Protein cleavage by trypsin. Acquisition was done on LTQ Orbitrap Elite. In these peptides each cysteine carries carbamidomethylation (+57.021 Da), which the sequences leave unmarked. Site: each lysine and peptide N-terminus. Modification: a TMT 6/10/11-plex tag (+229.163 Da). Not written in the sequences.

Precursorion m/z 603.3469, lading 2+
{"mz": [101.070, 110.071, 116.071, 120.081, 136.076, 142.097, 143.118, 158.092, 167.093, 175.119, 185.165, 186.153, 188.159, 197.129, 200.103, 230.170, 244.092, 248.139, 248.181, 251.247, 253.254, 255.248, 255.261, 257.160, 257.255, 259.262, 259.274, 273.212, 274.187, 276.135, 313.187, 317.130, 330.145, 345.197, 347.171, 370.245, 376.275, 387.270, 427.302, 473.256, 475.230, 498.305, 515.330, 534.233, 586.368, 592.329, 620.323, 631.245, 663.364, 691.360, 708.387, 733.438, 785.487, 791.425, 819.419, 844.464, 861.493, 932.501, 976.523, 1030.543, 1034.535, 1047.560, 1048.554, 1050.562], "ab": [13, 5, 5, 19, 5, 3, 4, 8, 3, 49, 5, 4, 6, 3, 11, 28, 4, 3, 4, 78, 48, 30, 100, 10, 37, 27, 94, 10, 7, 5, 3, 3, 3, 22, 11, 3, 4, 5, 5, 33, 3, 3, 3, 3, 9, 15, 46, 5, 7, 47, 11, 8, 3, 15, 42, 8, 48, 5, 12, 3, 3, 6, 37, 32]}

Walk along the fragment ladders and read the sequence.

With m/z 603.3469 and charge 2+, the precursor has a neutral mass of 1204.679 Da.

Series: y; read from: C-terminus; start: water plus a proton (19.018):
y1 175.119: +156.101 = R
y2 274.187: +99.068 = V
y3 387.270: +113.083 = L/I
y4 515.330: +128.060 = Q
y5 586.368: +71.038 = A
y6 733.438: +147.070 = F
y7 861.493: +128.055 = Q
Interval from the last y ion to the full peptide (MH+): 344.19 = D with the terminal +229.16

The b series goes from the N-terminus, and its starting value is a proton (1.007):
b1 345.197: +344.190 = D with the terminal +229.16
b2 473.256: +128.059 = Q
b3 620.323: +147.067 = F
b4 691.360: +71.037 = A
b5 819.419: +128.059 = Q
b6 932.501: +113.082 = L/I
Subtracting water and the last b ion from MH+: 255.17 = tentatively R + V, order unknown

With a calculated mass of 1204.677 Da, DQFAQLVR is the matched peptide. The masses do not tell L from I, so that choice is not read from the ladders.

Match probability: 99%
Identified fragments: 101.070 is immonium Q, 120.081 is immonium F, 158.092 is y_1-NH3, 175.119 is y_1, 230.170 is intact tag, 257.160 is y_2-NH3, 274.187 is y_2, 313.187 is int. AQL, 345.197 is b_1, 347.171 is int. QFA, 370.245 is y_3-NH3, 387.270 is y_3, 473.256 is b_2, 475.230 is int. QFAQ, 498.305 is y_4-NH3, 515.330 is y_4, 586.368 is y_5, 592.329 is a_3, 620.323 is b_3, 663.364 is a_4, 691.360 is b_4, 733.438 is y_6, 791.425 is a_5, 819.419 is b_5, 844.464 is y_7-NH3, 861.493 is y_7, 932.501 is b_6